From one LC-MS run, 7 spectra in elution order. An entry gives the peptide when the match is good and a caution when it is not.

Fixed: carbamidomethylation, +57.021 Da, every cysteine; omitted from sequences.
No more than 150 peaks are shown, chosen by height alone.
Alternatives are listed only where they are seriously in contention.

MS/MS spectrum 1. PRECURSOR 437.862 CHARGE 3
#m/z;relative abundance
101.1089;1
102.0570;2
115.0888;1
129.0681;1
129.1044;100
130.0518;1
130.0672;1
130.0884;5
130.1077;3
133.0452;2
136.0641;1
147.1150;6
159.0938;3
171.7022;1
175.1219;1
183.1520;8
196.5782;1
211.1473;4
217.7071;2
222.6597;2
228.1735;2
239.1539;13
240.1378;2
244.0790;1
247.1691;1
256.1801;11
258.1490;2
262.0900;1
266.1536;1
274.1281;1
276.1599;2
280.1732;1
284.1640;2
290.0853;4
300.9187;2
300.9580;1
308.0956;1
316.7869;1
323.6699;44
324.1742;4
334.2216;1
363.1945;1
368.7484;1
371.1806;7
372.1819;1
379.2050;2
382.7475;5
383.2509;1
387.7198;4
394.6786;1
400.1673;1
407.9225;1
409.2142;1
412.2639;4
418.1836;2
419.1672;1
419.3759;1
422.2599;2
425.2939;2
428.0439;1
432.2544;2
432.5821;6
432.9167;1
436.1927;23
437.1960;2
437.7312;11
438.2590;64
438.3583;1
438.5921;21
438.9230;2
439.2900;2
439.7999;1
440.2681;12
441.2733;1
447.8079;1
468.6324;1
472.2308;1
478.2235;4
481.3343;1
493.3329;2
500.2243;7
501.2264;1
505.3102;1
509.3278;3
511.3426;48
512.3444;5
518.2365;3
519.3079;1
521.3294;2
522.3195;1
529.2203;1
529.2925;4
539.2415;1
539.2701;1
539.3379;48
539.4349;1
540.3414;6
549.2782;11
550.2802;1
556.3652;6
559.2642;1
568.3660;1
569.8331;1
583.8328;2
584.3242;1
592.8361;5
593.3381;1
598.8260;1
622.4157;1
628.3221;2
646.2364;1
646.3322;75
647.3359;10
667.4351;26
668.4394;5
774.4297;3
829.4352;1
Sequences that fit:
1. ECKETWDSEK 0.85
Modifications: only the fixed ones
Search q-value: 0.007
Precursor neutral mass: 1310.564 Da
Peaks accounted for: y1-H2O 129.1044, y1 147.1150, y1-NH3 130.0884, b2 290.0853, y4 478.2235, Imm-W 159.0938, y2-H2O 258.1490, y2 276.1599, a1 102.0570, b3 418.1836, Imm-C(cam) 133.0452, y3 363.1945, a2 262.0900, Imm-K 101.1089, b4-H2O 529.2203, b3-H2O 400.1673

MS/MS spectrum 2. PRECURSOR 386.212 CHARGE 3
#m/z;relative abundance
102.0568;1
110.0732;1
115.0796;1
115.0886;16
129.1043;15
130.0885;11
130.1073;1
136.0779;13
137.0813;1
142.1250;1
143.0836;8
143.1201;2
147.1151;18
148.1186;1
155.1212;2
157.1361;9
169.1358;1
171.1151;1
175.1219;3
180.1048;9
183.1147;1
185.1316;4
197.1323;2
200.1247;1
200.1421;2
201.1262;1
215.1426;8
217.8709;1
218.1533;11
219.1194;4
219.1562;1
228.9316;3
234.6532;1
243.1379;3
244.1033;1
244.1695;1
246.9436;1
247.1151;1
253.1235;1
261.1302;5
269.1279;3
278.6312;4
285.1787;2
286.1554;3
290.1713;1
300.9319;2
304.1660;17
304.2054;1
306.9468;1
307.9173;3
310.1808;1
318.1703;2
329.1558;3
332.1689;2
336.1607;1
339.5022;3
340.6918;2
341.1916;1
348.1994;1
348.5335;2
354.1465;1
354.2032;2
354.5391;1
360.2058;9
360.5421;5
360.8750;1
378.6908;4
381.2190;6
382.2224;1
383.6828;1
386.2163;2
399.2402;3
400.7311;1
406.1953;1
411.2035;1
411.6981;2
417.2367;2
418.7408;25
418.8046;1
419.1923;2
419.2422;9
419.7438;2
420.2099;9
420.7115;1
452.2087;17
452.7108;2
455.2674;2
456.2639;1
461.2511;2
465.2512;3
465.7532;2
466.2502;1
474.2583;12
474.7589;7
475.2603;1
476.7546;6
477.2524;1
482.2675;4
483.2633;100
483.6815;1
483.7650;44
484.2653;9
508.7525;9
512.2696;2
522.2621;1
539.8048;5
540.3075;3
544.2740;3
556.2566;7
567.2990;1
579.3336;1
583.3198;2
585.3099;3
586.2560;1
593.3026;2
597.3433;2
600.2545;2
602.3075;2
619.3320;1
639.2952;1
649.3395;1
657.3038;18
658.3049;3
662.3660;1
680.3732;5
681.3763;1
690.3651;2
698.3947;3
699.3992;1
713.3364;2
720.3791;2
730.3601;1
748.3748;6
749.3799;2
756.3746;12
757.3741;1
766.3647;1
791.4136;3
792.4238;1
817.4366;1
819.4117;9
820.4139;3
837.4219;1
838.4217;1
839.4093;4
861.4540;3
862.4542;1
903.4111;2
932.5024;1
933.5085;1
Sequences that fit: no confident match
Precursor neutral mass: 1155.614 Da

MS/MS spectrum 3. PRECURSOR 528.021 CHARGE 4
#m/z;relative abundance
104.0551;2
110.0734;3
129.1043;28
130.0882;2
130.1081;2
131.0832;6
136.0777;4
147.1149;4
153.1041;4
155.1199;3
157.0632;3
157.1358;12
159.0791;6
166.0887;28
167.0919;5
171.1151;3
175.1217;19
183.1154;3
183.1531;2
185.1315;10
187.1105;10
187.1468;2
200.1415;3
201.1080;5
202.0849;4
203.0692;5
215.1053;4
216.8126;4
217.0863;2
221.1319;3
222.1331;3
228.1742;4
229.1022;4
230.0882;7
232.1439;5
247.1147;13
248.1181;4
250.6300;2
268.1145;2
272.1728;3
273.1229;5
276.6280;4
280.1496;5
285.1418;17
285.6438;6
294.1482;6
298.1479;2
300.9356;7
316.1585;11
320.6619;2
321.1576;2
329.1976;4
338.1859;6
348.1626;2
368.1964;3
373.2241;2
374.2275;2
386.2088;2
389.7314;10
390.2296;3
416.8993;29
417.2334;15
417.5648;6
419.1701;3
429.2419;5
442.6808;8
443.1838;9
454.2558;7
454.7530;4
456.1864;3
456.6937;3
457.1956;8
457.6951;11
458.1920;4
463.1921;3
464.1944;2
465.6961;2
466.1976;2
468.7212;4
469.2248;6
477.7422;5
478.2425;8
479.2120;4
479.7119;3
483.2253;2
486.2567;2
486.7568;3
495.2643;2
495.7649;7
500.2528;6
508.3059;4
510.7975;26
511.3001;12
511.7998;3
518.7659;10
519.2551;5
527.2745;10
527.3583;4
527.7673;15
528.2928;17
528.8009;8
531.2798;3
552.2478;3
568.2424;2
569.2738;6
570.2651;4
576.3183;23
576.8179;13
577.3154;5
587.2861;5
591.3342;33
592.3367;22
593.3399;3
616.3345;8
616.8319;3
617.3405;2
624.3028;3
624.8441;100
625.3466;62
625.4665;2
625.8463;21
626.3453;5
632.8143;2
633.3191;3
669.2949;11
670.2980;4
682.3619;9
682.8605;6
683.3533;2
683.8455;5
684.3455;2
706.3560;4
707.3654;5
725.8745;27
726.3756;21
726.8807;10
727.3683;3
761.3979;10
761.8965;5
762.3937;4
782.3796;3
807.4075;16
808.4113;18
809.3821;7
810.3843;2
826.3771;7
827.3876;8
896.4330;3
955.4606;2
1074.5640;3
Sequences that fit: unassigned
Precursor neutral mass: 2108.055 Da

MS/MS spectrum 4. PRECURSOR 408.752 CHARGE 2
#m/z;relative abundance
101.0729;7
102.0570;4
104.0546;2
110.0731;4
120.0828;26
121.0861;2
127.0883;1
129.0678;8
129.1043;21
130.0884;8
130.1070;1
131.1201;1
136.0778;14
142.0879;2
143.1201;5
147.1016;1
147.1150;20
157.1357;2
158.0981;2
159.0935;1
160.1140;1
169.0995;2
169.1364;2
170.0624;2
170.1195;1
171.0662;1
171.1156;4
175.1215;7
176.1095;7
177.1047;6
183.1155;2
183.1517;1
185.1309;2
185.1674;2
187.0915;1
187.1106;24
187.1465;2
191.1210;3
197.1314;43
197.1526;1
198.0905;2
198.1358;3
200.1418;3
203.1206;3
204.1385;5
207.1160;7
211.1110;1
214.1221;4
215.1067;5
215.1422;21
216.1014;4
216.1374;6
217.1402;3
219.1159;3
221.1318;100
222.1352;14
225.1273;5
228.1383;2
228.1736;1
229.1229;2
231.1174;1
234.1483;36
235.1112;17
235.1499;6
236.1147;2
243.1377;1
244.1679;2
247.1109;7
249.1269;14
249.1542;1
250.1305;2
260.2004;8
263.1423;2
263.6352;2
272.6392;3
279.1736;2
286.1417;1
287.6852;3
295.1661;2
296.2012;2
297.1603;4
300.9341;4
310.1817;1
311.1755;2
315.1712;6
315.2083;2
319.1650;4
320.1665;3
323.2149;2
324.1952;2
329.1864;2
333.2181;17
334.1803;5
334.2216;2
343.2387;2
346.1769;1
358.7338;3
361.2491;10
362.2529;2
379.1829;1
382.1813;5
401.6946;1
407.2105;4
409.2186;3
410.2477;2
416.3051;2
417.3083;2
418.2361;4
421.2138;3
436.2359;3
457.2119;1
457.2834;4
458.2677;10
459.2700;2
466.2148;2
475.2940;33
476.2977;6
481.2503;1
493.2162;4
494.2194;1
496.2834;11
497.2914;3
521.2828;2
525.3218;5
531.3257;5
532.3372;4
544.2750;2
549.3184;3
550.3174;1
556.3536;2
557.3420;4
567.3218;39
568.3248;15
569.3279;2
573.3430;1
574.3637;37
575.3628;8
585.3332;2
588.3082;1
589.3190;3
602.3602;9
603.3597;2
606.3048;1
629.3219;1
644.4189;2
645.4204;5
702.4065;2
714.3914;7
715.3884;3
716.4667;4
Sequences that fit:
1. EIVNTLK 0.95
Modifications: none
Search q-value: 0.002
Precursor neutral mass: 815.489 Da
Peaks accounted for: y5 574.3637, y4 475.2940, a2 215.1422, y1-H2O 129.1043, y1 147.1150, y4-NH3 458.2677, y3 361.2491, y1-NH3 130.0884, y5 13C 575.3628, y2 260.2004, internal VNT 315.1712, y4 13C 476.2977, b2-H2O 225.1273, y4-H2O 457.2834, a1 102.0570, internal VNT-H2O 297.1603, y5-NH3 557.3420, y5++ 287.6852, y5-H2O 556.3536, b3-H2O 324.1952, y5-NH3++ 279.1736, y3 13C 362.2529, y4-NH3 13C 459.2700, internal NTL 329.1864, internal NTL-H2O 311.1755, y3-H2O 343.2387, b2 243.1377, y1-H2O 13C 130.1070

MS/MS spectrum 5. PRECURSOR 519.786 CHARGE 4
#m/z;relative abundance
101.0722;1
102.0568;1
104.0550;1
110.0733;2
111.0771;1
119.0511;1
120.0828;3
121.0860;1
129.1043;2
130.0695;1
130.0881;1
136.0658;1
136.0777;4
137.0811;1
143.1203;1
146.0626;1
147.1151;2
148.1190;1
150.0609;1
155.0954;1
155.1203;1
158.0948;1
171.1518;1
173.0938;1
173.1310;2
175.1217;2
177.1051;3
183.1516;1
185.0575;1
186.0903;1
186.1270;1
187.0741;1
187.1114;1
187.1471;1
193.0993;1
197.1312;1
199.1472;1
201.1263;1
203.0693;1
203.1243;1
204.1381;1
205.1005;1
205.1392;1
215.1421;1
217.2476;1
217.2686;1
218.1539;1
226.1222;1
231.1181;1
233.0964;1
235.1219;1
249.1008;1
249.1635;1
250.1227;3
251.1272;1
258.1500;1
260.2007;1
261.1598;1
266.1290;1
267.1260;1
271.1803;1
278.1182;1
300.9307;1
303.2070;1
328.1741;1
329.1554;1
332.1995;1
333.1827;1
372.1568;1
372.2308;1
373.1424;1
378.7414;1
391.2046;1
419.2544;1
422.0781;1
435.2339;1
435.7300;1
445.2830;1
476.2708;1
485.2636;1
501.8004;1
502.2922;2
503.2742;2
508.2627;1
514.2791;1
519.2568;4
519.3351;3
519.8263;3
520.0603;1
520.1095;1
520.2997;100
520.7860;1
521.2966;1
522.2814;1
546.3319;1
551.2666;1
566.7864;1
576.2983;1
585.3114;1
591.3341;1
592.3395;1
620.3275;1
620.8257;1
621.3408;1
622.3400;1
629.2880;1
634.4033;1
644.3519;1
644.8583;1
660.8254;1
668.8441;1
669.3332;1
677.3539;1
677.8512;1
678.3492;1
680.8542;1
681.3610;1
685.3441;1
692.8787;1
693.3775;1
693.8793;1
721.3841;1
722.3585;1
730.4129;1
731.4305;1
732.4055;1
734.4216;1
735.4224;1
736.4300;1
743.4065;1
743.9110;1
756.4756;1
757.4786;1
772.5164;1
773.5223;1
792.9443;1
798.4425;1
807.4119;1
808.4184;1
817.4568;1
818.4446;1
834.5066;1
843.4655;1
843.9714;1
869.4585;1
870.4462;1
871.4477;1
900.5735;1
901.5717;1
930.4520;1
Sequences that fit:
1. NYITVTPHQHEPITLANK 0.99
Modifications: none
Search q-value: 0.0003
Precursor neutral mass: 2075.115 Da
Peaks accounted for: Imm-Y 136.0777, a2 250.1227, Imm-H 110.0733, y1-H2O 129.1043, y9-NH3++ 503.2742, y1 147.1151, y12++ 692.8787, y13++ 743.4065, y5 546.3319, y1-NH3 130.0881, y7 756.4756, y2 261.1598, y11++ 644.3519, y3 332.1995, y12++ 13C 693.3775, b2 278.1182, y7++ 378.7414, y11++ 13C 644.8583, y15++ 843.4655, y15++ 13C 843.9714, b3 391.2046, y13++ 13C 743.9110, y4 445.2830, a2 13C 251.1272, y12++ 13C2 693.8793, Imm-Y 13C 137.0811, Imm-E 102.0568, b14-H2O++ 807.4119, y14++ 792.9443, b11++ 660.8254, y1 13C 148.1190, Imm-Q 101.0722, y7 13C 757.4786, internal PHQHE 629.2880, Imm-H 13C 111.0771

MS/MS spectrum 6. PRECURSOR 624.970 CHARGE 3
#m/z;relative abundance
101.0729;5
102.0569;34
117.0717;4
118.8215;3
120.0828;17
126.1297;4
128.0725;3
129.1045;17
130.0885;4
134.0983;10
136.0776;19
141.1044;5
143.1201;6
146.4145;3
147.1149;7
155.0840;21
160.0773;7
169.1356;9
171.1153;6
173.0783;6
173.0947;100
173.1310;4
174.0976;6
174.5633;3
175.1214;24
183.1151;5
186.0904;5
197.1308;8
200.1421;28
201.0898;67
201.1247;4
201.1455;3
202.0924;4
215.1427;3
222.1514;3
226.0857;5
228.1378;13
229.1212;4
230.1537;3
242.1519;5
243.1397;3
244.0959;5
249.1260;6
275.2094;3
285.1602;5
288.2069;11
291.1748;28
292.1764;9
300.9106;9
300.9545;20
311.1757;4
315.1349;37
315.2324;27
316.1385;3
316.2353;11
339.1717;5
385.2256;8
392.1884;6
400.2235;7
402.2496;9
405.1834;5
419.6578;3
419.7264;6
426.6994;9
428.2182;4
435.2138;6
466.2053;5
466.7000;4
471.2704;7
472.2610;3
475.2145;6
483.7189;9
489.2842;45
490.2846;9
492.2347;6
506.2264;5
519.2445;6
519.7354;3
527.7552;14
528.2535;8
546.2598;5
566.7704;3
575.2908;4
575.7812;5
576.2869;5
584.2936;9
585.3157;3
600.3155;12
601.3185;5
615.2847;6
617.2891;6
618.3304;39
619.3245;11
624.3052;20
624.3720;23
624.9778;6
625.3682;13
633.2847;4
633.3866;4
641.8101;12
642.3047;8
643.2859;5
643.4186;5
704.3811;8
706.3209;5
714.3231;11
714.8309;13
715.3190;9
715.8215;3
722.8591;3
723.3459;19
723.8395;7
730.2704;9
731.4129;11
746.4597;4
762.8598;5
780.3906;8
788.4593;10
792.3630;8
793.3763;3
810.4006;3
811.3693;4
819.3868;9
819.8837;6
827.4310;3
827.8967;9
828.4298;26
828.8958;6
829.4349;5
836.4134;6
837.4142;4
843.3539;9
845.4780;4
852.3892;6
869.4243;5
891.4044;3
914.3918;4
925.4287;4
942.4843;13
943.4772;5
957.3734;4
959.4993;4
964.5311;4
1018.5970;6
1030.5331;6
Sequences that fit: unassigned
Precursor neutral mass: 1871.888 Da

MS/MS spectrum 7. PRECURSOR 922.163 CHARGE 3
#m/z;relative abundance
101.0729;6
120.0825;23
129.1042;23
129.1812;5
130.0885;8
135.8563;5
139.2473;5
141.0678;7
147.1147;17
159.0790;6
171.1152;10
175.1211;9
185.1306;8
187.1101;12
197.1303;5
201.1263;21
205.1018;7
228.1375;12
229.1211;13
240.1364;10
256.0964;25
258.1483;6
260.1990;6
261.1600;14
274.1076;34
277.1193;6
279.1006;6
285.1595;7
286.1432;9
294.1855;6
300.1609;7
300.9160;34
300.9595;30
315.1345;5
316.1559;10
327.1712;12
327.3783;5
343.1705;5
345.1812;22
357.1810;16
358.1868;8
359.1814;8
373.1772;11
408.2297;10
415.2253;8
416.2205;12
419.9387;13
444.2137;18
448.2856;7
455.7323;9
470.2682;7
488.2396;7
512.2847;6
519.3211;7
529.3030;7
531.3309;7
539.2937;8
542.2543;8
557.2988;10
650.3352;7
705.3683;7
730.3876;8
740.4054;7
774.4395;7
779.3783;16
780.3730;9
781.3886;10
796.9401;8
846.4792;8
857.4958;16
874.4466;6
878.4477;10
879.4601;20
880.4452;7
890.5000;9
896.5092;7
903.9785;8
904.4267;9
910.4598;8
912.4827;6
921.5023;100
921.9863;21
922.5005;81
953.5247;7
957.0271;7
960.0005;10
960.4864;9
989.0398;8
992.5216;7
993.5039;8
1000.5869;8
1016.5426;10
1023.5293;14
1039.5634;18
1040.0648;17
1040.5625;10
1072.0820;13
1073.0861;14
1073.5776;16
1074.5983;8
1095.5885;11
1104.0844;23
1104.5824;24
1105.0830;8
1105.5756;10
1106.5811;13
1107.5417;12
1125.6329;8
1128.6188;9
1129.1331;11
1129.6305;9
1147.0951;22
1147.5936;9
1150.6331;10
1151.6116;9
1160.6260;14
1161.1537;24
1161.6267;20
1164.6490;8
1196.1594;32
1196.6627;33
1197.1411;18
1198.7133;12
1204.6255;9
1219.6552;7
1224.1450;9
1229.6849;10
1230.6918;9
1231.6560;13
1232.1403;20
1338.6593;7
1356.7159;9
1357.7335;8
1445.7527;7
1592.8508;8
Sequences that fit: unidentified
Precursor neutral mass: 2763.467 Da

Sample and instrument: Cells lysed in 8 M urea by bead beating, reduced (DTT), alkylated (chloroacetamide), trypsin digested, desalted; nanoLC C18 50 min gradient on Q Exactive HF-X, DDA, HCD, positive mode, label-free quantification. The sample: material: bacterial cells; medium: meat simulation medium; time: exponential growth phase. Proteins were digested with trypsin. Acquired on Q Exactive HF-X with HCD.